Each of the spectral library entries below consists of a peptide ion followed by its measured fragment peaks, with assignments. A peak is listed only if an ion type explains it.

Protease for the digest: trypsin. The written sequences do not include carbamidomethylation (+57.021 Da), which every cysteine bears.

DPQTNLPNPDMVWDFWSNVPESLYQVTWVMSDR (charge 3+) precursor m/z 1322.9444
296.124	53	int PES-H2O
314.135	75	int PES
377.178	115	y3
424.183	65	b4-H2O
442.194	71	b4
449.181	48	int WDF
508.218	299	y4
538.225	83	b5-H2O
554.295	74	int PQTNL
556.235	105	b5
590.281	46	int PESLY
607.287	259	y5
634.292	57	y10-NH3++
641.326	62	a6
651.309	58	b6-H2O
652.295	76	b6-NH3
654.290	65	int PNPDMV
669.320	519	b6
718.340	68	int PESLYQ
744.297	53	int PDMVWD
793.366	206	y6
855.911	119	y14++
880.414	84	b8
894.414	327	y7
993.482	187	y8
1121.541	187	y9
1223.533	61	b11
1284.604	267	y10
1305.583	58	b12-NH3
1397.689	61	y11
1484.720	100	y12
1710.816	999	y14
Match probability: 0.98

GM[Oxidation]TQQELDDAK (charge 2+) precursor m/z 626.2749
205.061	750	b2
218.148	714	y2
242.112	285	b3-CH4SO
448.204	996	y4
561.284	999	y5
562.218	427	b5
617.271	432	parent-H2O++
690.323	714	y6
800.373	702	y7-H2O
801.358	714	y7-NH3
946.445	290	y8
1047.511	569	y9
Match probability: 0.99

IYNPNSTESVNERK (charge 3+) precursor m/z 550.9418
129.102	171	y1-H2O
136.076	614	imm Y
147.113	161	y1
249.159	769	a2
277.154	271	b2
546.299	135	y4
582.289	166	y10++
621.807	147	y11-H2O++
622.297	204	y11-NH3++
630.813	999	y11++
679.324	130	y12-NH3++
687.837	323	y12++
732.401	192	y6
769.365	143	y13++
861.443	251	y7
962.483	313	y8
1049.526	337	y9
1163.558	133	y10
Match probability: 0.99

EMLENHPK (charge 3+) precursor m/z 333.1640
86.097	84	imm L/I
191.117	175	y3++
226.152	66	y2-H2O
243.078	123	b2-H2O
244.161	577	y2
356.158	122	b3-H2O
495.263	115	y4
606.297	397	y5-H2O
624.307	487	y5
737.390	999	y6
Match probability: 0.90